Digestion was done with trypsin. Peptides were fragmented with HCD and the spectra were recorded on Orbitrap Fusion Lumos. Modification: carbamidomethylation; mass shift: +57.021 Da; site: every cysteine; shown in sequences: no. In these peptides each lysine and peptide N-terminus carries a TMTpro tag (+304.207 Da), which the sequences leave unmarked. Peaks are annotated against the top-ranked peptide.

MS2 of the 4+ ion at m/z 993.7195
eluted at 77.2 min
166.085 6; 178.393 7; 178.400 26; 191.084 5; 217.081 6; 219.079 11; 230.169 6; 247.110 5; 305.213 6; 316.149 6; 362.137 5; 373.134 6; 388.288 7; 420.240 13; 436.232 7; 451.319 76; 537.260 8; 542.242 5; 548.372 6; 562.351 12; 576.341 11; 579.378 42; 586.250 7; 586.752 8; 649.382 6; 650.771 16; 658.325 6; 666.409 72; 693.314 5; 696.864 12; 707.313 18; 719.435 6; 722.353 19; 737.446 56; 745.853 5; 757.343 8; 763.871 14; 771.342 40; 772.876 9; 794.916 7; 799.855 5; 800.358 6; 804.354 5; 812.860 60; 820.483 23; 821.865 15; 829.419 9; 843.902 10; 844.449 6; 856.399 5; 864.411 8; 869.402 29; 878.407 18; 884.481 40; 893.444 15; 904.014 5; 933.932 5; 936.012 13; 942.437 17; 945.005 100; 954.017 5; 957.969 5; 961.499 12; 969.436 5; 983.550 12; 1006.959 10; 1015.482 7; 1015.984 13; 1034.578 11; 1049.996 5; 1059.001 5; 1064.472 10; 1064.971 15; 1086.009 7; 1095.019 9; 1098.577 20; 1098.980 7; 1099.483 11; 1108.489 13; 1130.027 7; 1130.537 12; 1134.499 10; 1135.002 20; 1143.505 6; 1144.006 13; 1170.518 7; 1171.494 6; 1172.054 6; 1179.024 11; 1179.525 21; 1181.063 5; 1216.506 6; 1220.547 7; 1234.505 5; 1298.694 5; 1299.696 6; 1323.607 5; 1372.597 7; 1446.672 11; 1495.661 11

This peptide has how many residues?
The peptide has 30 residues.

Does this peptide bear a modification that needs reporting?
Yes, the following: phosphorylation on S4 and oxidation on M26.

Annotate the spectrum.
y1 451.319, y2 579.378, y3 666.409, y4 737.446, y5 884.481, y6 983.550, y7 1098.577, y9 1298.694, b1 420.240, b2 576.341, b5 969.436, b7 1171.494, b7(2+) 586.250, b8(2+) 650.771, b9(2+) 707.313, b10(2+) 771.342, b11(2+) 821.865, b12(2+) 878.407, b13(2+) 942.437, b14(2+) 1006.959, b15(2+) 1064.472, b17(2+) 1143.505, b18(2+) 1179.024, y2-NH3 562.351, y3-NH3 649.382, y4-H2O 719.435, y5-CH4SO 820.483, y7-CH4SO 1034.578, b5-H3PO4(2+) 436.232, b7-H3PO4(2+) 537.260, b9-H3PO4(2+) 658.325, b10-H3PO4(2+) 722.353, b11-H3PO4(2+) 772.876, b11-H2O(2+) 812.860, b12-H3PO4(2+) 829.419, b12-H2O(2+) 869.402, b13-H3PO4(2+) 893.444, b13-NH3(2+) 933.932, b14-H3PO4(2+) 957.969, b15-H3PO4(2+) 1015.482, b16-H3PO4(2+) 1059.001, b16-H2O(2+) 1098.980, b16-NH3(2+) 1099.483, b17-H2O(2+) 1134.499, b17-NH3(2+) 1135.002, b18-H3PO4(2+) 1130.027, b18-NH3(2+) 1170.518, b19-H2O(2+) 1220.547, b22-NH3(2+) 1372.597, internal-M(+15.99)A-CO 191.084, internal-ES 217.081, internal-M(+15.99)A 219.079, internal-VM(+15.99) 247.110, internal-SLD 316.149, internal-DVM(+15.99) 362.137, internal-QED 373.134, cleaved tag 305.213, b7(2+) 13C 586.752, b15-H3PO4(2+) 13C 1015.984, b15(2+) 13C 1064.971, b18-H3PO4(2+) 13C 1130.537, b17(2+) 13C 1144.006, b18(2+) 13C 1179.525, y9 13C 1299.696

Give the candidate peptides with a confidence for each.
DRPS(+79.97)ESDELQTIQEDSAATSESLDVM(+15.99)ASQK
Conf.: 95%

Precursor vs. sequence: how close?
Against the calculated m/z of 993.7195, the error is 0.0 ppm.

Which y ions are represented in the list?
y1, y2, y3, y4, y5, y6, y7 and y9.

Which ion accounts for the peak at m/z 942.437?
mz=942.437; ion=b13(2+); description=the first 13 residues (DRPSESDELQTIQ), charge 2+

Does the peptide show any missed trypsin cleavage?
Zero missed sites.